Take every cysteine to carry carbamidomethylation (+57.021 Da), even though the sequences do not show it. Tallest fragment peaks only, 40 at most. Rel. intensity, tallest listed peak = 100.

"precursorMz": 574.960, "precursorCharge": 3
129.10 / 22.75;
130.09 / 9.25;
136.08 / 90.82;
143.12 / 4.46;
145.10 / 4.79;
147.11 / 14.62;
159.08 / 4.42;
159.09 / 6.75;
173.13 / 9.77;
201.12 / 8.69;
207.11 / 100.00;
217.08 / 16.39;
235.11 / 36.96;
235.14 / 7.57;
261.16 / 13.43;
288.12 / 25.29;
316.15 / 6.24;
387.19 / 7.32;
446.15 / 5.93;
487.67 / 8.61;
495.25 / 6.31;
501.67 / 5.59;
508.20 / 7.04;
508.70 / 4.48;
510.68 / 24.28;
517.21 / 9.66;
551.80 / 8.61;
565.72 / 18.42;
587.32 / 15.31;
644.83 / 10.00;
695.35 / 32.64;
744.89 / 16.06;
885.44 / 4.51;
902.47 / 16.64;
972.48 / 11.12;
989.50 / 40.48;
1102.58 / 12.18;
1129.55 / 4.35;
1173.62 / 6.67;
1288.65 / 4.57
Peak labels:
m/z 129.10: y1-H2O
m/z 130.09: y1-NH3
m/z 136.08: Imm-Y
m/z 147.11: y1
m/z 173.13: VT-CO internal
m/z 201.12: VT internal
m/z 207.11: a2
m/z 217.08: TD internal
m/z 235.11: b2
m/z 261.16: y2
m/z 288.12: TDA internal
m/z 316.15: VTD internal
m/z 387.19: VTDA internal
m/z 495.25: y9^2
m/z 551.80: y10^2
m/z 587.32: y11^2
m/z 644.83: y12^2
m/z 695.35: y13^2
m/z 744.89: y14^2
m/z 885.44: y8-NH3
m/z 902.47: y8
m/z 972.48: y9-NH3
m/z 989.50: y9
m/z 1102.58: y10
m/z 1173.62: y11
m/z 1288.65: y12
Putative IDs: {"AYVTDALSGGRLEENK": 0.99}
Modifications: none
Elemental formula: C73H119N21O27
Matched intensity: 82%
Cleavages seen: 9 of 15
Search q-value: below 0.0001
Order not fixed by the main ion series: A1-Y2, G9-E14

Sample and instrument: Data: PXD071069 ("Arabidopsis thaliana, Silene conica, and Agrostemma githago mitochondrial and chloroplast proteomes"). Experimental condition: organism: Arabidopsis thaliana; strain: Col-0; material: purified chloroplasts from rosette leaves; time: about 9 weeks after sowing; medium: potting mix, short day (10 h light); extract: PreOmics iST lysis, S-trap tryptic digest. Peptides were produced with trypsin as the protease. Mass spectrometer Q Exactive HF, fragmentation HCD.